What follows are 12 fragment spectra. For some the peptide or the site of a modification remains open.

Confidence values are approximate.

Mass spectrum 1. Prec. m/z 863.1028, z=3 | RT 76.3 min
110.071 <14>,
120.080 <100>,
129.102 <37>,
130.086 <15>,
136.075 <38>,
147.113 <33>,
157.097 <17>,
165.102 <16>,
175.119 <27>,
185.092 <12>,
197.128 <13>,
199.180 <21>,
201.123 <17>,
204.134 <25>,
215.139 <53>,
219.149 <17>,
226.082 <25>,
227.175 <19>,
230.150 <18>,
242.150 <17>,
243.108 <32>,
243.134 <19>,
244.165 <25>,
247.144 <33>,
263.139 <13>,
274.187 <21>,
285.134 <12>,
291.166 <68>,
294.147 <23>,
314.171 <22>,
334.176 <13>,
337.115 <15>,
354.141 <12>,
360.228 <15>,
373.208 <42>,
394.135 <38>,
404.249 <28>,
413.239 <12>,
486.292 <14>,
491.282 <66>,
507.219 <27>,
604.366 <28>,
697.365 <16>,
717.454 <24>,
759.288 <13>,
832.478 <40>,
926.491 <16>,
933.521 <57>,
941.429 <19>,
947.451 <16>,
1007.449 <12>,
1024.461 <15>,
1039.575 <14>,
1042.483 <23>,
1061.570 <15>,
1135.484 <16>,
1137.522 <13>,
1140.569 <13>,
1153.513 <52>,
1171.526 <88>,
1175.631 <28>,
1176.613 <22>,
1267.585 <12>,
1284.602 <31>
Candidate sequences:
1) ELAVFHDETEIQNQTDLLSLSGK: 0.99
Marked peaks: {"147.11": "y1+", "204.13": "y2+", "291.17": "y3+", "404.25": "y4+", "491.28": "y5+", "604.37": "y6+", "717.45": "y7+", "832.48": "y8+", "933.52": "y9+", "1175.63": "y11+", "243.13": "b2+", "314.17": "b3+", "413.24": "b4+", "697.37": "b6+", "941.43": "b8+", "1042.48": "b9+", "1171.53": "b10+", "1284.60": "b11+", "129.10": "y1-H2O+", "130.09": "y1-NH3+", "1153.51": "b10-H2O+", "215.14": "a2+", "199.18": "int LL-CO", "201.12": "int LS", "219.15": "int VF-CO", "227.18": "int LL", "242.15": "int IQ", "243.11": "int QN", "247.14": "int VF", "285.13": "int FH", "110.07": "imm. H", "120.08": "imm. F"}

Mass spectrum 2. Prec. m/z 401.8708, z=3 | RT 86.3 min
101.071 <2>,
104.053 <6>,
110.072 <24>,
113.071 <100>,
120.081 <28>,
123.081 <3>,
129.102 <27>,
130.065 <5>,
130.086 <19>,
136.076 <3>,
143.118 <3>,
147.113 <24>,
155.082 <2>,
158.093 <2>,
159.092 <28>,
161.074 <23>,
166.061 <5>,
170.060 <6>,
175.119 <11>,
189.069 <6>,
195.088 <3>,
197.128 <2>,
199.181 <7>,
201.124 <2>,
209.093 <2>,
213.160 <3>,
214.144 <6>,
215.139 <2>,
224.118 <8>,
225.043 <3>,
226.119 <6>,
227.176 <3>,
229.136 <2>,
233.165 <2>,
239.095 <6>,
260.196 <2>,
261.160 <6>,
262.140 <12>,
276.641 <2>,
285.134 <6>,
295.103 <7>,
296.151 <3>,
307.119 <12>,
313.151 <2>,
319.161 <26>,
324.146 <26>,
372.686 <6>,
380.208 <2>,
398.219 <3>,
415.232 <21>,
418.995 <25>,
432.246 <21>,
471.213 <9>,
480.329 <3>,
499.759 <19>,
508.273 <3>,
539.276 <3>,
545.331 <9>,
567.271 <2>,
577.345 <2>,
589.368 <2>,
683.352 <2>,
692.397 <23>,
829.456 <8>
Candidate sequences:
1) GMWHFLLGDK: 0.99
Marked peaks: {"147.11": "y1+", "262.14": "y2+", "319.16": "y3+", "432.25": "y4+", "545.33": "y5+", "692.40": "y6+", "829.46": "y7+", "415.23": "y7++", "508.27": "y8++", "189.07": "b2+", "129.10": "y1-H2O+", "130.09": "y1-NH3+", "499.76": "y8-NH3++", "161.07": "a2+", "199.18": "int LL-CO", "227.18": "int LL", "233.17": "int FL-CO", "261.16": "int FL", "285.13": "int HF", "296.15": "int WH-CO", "324.15": "int WH", "398.22": "int HFL", "471.21": "int WHF", "104.05": "imm. M", "110.07": "imm. H", "120.08": "imm. F", "159.09": "imm. W"}

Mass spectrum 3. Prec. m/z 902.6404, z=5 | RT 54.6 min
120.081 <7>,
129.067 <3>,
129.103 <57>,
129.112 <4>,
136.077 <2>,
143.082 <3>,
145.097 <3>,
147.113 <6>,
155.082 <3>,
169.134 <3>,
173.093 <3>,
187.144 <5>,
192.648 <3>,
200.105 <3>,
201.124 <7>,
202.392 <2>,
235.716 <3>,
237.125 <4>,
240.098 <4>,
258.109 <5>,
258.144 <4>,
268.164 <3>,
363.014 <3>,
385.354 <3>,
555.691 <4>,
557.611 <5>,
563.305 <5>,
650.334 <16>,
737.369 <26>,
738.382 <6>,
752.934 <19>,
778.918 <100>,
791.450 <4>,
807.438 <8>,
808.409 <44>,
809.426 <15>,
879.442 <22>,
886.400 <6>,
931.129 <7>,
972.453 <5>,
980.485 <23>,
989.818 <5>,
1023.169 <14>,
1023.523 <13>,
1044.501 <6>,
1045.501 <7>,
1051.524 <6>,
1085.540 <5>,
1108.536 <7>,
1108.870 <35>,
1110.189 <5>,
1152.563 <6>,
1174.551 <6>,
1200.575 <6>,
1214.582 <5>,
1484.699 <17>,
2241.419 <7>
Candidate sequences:
1) [+42.0106]-FTTTAEREIVRDIKEKLC[+57.0215]YVALDFEQEMATAASSSSLEK: 0.60
Marked peaks: {"147.11": "y1+", "563.31": "y5+", "650.33": "y6+", "737.37": "y7+", "808.41": "y8+", "879.44": "y9+", "980.49": "y10+", "1051.52": "y11+", "972.45": "y18++", "129.10": "y1-H2O+", "258.14": "y2-H2O+", "778.92": "b13-H2O++", "143.08": "int AA", "145.10": "int TA-CO", "155.08": "int TA-H2O", "173.09": "int TA", "201.12": "int SL", "240.10": "int EQ-H2O", "258.11": "int EQ", "120.08": "imm. F", "136.08": "imm. Y"}

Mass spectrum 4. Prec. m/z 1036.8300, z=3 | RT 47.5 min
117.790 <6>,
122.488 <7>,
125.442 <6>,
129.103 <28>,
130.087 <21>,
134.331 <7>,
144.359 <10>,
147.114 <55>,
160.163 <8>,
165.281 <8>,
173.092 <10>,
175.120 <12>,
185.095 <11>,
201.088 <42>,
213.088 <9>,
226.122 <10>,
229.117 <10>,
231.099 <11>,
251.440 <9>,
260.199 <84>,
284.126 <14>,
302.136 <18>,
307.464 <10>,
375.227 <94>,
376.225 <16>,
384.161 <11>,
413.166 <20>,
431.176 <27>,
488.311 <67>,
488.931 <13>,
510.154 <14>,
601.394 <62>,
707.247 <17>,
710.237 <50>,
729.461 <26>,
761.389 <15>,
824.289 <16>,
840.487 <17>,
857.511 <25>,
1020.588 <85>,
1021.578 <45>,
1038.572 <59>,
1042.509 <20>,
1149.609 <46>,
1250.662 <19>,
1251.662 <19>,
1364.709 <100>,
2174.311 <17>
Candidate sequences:
1) EEQLQ[+0.9840]QIRAETEC[+57.0215]QNTEYQQLLDIK: 0.20
2) EEQLQQIRAETEC[+57.0215]QNTEYQQLLDIK with an M+1 precursor: 0.20
3) EEQ[+0.9840]LQQIRAETEC[+57.0215]QNTEYQQLLDIK: 0.20
4) EEQLQQ[+0.9840]IRAETEC[+57.0215]QNTEYQQLLDIK: 0.15
Marked peaks for the leading candidate: {"147.11": "y1+", "260.20": "y2+", "375.23": "y3+", "488.31": "y4+", "601.39": "y5+", "729.46": "y6+", "857.51": "y7+", "1020.59": "y8+", "1149.61": "y9+", "1250.66": "y10+", "1364.71": "y11+", "129.10": "y1-H2O+", "130.09": "y1-NH3+", "840.49": "y7-NH3+", "231.10": "a2+", "173.09": "int AE-CO", "201.09": "int AE", "284.13": "int AET-H2O", "302.14": "int AET", "431.18": "int AETE", "1251.66": "y10+ 13C"}

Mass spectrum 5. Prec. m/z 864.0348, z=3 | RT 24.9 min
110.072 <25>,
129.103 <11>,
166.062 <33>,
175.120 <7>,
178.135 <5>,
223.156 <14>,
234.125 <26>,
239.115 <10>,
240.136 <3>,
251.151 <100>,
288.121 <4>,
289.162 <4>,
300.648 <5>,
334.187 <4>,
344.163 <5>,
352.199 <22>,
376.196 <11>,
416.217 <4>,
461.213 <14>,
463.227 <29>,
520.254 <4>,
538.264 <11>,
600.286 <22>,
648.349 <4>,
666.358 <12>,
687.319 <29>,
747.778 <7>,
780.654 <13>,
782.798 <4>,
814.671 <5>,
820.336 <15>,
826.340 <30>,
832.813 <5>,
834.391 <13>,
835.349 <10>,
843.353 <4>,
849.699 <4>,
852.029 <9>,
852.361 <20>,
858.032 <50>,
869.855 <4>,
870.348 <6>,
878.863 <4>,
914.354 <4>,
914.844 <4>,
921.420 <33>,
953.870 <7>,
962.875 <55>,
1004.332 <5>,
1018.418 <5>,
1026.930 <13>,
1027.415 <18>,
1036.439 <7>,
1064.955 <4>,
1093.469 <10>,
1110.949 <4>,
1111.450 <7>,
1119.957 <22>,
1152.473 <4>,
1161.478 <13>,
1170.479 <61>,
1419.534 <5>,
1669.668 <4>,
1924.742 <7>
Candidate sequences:
1) IHTGEKPYTC[+57.0215]EEC[+57.0215]GKAFN[+0.9840]HSSH: 0.90
Marked peaks: {"832.81": "y14++", "914.35": "y15++", "1924.74": "y16+", "962.88": "y16++", "1026.93": "y17++", "1119.96": "y19++", "1170.48": "y20++", "780.65": "y20+++", "826.34": "y21+++", "251.15": "b2+", "352.20": "b3+", "538.26": "b5+", "666.36": "b6+", "953.87": "y16-H2O++", "1018.42": "y17-NH3++", "1110.95": "y19-H2O++", "1111.45": "y19-NH3++", "1161.48": "y20-H2O++", "334.19": "b3-H2O+", "520.25": "b5-H2O+", "648.35": "b6-H2O+", "223.16": "a2+", "858.03": "p-H2O+++", "239.12": "int HT", "288.12": "int TGE", "110.07": "imm. H"}

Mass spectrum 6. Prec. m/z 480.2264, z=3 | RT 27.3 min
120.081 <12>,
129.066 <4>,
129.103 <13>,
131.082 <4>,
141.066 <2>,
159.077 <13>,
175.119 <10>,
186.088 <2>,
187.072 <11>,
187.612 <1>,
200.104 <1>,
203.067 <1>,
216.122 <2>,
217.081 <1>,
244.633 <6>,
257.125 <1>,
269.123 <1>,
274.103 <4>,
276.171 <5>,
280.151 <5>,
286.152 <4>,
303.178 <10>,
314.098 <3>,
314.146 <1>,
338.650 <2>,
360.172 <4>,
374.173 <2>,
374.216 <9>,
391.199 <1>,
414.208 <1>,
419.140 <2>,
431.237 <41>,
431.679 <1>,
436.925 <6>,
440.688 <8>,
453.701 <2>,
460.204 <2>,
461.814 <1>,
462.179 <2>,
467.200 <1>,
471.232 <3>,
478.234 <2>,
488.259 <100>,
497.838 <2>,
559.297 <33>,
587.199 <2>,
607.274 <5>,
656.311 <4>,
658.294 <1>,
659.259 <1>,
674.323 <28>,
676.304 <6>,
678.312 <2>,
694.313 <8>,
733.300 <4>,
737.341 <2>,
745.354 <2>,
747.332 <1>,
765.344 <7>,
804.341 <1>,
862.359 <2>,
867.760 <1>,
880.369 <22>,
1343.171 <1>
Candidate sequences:
1) FKDSESADAGGAQR: 0.90
2) KFDSESADAGGAQR: 0.05
Two adjacent residues could be the other way round.
Marked peaks for the leading candidate: {"175.12": "y1+", "303.18": "y2+", "374.22": "y3+", "187.61": "y3++", "431.24": "y4+", "216.12": "y4++", "488.26": "y5+", "244.63": "y5++", "559.30": "y6+", "280.15": "y6++", "674.32": "y7+", "745.35": "y8+", "276.17": "b2+", "391.20": "b3+", "478.23": "b4+", "607.27": "b5+", "765.34": "b7+", "880.37": "b8+", "440.69": "b8++", "286.15": "y2-NH3+", "414.21": "y4-NH3+", "471.23": "y5-NH3+", "656.31": "y7-H2O+", "374.17": "b3-NH3+", "338.65": "b6-H2O++", "747.33": "b7-H2O+", "862.36": "b8-H2O+", "431.68": "b8-H2O++", "467.20": "b9-H2O++", "129.07": "int AG", "131.08": "int SA-CO", "141.07": "int SA-H2O", "159.08": "int SA", "186.09": "int AGG", "187.07": "int AD", "200.10": "int AQ", "203.07": "int DS", "217.08": "int SE", "257.13": "int GAQ", "274.10": "int SAD", "314.15": "int GGAQ", "419.14": "int DSES", "460.20": "int KDSE", "120.08": "imm. F"}

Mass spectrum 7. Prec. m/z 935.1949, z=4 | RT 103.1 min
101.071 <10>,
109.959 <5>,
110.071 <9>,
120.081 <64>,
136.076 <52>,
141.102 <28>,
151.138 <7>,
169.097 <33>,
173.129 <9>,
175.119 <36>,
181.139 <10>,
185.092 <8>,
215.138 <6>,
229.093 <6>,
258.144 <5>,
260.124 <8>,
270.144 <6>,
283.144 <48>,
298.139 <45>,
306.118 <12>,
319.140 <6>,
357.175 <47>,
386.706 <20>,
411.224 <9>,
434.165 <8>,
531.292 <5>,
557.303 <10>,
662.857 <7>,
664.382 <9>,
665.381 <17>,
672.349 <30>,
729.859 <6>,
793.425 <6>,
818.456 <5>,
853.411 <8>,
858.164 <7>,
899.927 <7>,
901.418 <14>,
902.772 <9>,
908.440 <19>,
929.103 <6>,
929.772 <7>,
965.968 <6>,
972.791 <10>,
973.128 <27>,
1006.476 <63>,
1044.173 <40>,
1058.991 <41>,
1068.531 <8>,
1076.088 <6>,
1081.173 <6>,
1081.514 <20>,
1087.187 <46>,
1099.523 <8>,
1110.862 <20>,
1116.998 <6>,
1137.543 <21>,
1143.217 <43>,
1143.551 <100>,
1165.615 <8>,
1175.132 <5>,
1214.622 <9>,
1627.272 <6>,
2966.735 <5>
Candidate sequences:
1) FYPAEITLTWQRDGEDQTQDTELVETRPAGDR: 0.90
Marked peaks: {"175.12": "y1+", "386.71": "y7++", "557.30": "y10++", "672.35": "y12++", "729.86": "y13++", "908.44": "y16++", "1058.99": "y19++", "901.42": "y23+++", "972.79": "y25+++", "1006.48": "y26+++", "1044.17": "y27+++", "1087.19": "y28+++", "1110.86": "y29+++", "1143.22": "y30+++", "899.93": "y16-NH3++", "283.14": "a2+", "141.10": "int PA-CO", "169.10": "int PA", "215.14": "int IT", "298.14": "int PAE", "411.22": "int PAEI", "101.07": "imm. Q", "120.08": "imm. F", "136.08": "imm. Y", "973.13": "y25+++ 13C", "1143.55": "y30+++ 13C"}

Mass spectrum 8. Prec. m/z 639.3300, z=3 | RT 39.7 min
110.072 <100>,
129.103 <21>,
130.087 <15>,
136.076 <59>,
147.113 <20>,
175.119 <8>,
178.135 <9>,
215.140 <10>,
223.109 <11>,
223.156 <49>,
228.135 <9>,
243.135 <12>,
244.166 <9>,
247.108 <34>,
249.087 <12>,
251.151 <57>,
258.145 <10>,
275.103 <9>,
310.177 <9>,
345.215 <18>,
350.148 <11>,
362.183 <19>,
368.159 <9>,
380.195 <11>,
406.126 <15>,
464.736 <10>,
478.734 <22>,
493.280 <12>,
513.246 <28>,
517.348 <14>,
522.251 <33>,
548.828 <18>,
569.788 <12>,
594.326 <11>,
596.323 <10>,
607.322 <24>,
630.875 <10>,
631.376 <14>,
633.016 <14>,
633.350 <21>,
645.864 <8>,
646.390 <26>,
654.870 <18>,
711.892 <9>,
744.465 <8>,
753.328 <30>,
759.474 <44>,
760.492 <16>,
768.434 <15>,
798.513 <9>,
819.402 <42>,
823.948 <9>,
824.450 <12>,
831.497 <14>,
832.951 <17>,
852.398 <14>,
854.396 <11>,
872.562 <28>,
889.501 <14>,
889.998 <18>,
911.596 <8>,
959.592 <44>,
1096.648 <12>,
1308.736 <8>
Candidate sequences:
1) HLEINPDHSIIETLRQ[+0.9840]: 0.65
2) HLEINPDHSIIETLRQ with an M+1 precursor: 0.05
Marked peaks for the leading candidate: {"251.15": "b2+", "380.20": "b3+", "493.28": "b4+", "607.32": "b5+", "819.40": "b7+", "478.73": "b8++", "522.25": "b9++", "362.18": "b3-H2O+", "513.25": "b9-H2O++", "569.79": "b10-H2O++", "223.16": "a2+", "350.15": "int PDH", "110.07": "imm. H"}

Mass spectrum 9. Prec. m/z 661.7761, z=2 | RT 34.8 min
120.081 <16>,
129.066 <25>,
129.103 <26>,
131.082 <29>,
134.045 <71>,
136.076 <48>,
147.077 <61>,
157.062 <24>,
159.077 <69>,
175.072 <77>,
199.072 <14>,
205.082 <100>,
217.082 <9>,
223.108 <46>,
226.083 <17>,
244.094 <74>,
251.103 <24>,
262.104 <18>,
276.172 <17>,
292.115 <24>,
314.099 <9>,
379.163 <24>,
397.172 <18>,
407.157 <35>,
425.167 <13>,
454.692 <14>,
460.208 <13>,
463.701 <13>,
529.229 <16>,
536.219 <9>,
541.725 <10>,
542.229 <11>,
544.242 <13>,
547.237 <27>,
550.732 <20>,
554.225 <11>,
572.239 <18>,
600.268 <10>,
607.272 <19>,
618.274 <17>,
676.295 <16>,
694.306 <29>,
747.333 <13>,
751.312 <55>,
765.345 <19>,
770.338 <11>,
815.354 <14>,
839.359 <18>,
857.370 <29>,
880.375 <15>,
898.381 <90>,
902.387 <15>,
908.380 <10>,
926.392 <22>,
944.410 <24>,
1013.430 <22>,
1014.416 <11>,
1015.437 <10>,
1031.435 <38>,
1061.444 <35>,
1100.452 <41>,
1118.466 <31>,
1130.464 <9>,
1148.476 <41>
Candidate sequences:
1) SSSYFKDSESAD: 0.99
Marked peaks: {"134.05": "y1+", "205.08": "y2+", "292.12": "y3+", "751.31": "y7+", "898.38": "y8+", "1061.44": "y9+", "1148.48": "y10+", "175.07": "b2+", "262.10": "b3+", "425.17": "b4+", "572.24": "b5+", "815.35": "b7+", "902.39": "b8+", "1031.44": "b9+", "1118.47": "b10+", "880.38": "y8-H2O+", "1130.46": "y10-H2O+", "157.06": "b2-H2O+", "244.09": "b3-H2O+", "407.16": "b4-H2O+", "554.23": "b5-H2O+", "1013.43": "b9-H2O+", "1014.42": "b9-NH3+", "1100.45": "b10-H2O+", "550.73": "b10-H2O++", "147.08": "a2+", "397.17": "a4+", "544.24": "a5+", "131.08": "int SA-CO", "159.08": "int SA", "199.07": "int SE-H2O", "217.08": "int SE", "223.11": "int SY-CO", "251.10": "int SY", "276.17": "int FK", "460.21": "int KDSE", "120.08": "imm. F", "136.08": "imm. Y"}

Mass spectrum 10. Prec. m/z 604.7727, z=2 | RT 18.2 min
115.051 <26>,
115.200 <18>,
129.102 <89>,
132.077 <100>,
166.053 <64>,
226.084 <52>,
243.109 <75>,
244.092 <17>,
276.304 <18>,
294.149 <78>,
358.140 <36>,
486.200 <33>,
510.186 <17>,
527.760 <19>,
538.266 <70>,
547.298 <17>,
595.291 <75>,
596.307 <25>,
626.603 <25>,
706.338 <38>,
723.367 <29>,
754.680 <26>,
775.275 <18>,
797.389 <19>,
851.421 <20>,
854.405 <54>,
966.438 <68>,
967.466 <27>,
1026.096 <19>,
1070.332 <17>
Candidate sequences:
1) NQDQQGPFKM[+15.9949]: 0.99
Marked peaks: {"166.05": "y1+", "294.15": "y2+", "538.27": "y4+", "595.29": "y5+", "966.44": "y8+", "243.11": "b2+", "358.14": "b3+", "486.20": "b4+", "226.08": "b2-NH3+", "244.09": "int QD"}

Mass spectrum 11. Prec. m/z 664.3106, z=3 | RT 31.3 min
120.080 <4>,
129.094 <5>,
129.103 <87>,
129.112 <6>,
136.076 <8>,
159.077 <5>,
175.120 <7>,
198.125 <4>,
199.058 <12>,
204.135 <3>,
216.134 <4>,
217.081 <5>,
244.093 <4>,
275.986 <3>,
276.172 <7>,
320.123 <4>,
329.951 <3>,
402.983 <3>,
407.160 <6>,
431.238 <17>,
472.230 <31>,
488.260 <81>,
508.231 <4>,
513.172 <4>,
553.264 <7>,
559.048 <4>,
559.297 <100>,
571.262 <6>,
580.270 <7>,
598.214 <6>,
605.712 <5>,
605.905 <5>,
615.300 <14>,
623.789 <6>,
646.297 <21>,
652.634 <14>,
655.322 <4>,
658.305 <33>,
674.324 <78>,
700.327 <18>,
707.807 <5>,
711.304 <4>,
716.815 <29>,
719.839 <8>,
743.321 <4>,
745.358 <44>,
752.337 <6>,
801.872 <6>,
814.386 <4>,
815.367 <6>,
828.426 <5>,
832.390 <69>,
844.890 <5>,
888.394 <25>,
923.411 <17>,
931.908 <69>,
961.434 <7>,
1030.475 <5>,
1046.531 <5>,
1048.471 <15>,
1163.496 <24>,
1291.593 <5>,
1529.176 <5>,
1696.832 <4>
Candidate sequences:
1) KSSSYFKDSESADAGGAQR: 0.99
Marked peaks: {"175.12": "y1+", "431.24": "y4+", "488.26": "y5+", "559.30": "y6+", "674.32": "y7+", "745.36": "y8+", "832.39": "y9+", "961.43": "y10+", "1048.47": "y11+", "1163.50": "y12+", "1291.59": "y13+", "646.30": "y13++", "719.84": "y14++", "888.39": "y17++", "931.91": "y18++", "216.13": "b2+", "553.26": "b5+", "700.33": "b6+", "828.43": "b7+", "472.23": "b8++", "1030.48": "b9+", "580.27": "b10++", "623.79": "b11++", "716.82": "b13++", "752.34": "b14++", "814.39": "y9-H2O+", "815.37": "y9-NH3+", "923.41": "y18-NH3++", "198.13": "b2-H2O+", "571.26": "b10-H2O++", "707.81": "b13-H2O++", "743.32": "b14-H2O++", "658.31": "p-H2O+++", "159.08": "int SA", "217.08": "int SE", "244.09": "int DAG", "276.17": "int FK", "120.08": "imm. F", "136.08": "imm. Y"}

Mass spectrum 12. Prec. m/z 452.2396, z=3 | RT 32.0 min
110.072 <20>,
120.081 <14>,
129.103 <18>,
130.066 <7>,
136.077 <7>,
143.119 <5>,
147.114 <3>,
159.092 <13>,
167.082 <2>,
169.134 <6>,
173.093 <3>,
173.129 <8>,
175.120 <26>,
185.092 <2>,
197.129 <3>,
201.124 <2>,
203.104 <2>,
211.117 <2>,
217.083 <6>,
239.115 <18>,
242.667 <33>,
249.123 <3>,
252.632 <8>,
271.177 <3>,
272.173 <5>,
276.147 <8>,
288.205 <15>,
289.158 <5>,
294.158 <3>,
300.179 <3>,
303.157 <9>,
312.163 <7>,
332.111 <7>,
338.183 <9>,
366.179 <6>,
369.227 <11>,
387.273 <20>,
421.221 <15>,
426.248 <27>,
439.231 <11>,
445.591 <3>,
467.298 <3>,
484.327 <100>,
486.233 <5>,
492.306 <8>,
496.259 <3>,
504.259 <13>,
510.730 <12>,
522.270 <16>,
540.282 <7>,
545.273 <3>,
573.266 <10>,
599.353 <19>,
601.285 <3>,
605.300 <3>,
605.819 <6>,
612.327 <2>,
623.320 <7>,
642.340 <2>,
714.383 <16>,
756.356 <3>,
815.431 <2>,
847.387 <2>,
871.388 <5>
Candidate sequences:
1) HTVTTTDDPVIR: 0.99
Marked peaks: {"175.12": "y1+", "288.21": "y2+", "387.27": "y3+", "484.33": "y4+", "242.67": "y4++", "599.35": "y5+", "300.18": "y5++", "714.38": "y6+", "815.43": "y7+", "239.12": "b2+", "338.18": "b3+", "439.23": "b4+", "540.28": "b5+", "756.36": "b7+", "871.39": "b8+", "271.18": "y2-NH3+", "467.30": "y4-NH3+", "421.22": "b4-H2O+", "522.27": "b5-H2O+", "623.32": "b6-H2O+", "312.16": "b6-H2O++", "211.12": "a2+", "169.13": "int PV-CO", "173.13": "int TV-CO", "185.09": "int TT-H2O", "197.13": "int PV", "201.12": "int TV", "203.10": "int TT", "217.08": "int TD", "332.11": "int TDD", "110.07": "imm. H"}

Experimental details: This one is from Homo sapiens. Peptide fragmentation: HCD.